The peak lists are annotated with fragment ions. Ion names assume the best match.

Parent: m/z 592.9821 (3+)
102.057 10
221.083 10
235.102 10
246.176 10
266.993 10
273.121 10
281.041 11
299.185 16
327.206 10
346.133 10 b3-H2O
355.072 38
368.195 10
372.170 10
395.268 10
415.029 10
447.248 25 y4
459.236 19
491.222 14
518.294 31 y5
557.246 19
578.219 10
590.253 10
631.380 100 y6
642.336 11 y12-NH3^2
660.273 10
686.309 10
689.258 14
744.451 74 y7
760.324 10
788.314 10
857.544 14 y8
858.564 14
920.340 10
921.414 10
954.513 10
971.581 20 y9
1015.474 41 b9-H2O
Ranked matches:
- ESFLDDVNLILANSVK	0.90
PTMs: none; Elemental formula: C79H129N19O27; Monoisotopic mass: 1775.9305 Da; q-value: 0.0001

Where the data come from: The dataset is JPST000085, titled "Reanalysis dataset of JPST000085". Source organism: Homo sapiens. Sample details: strain: 585A1 induced pluripotent stem cell line; material: cells. Proteins were digested with trypsin. For these measurements the instrument was TripleTOF 5600.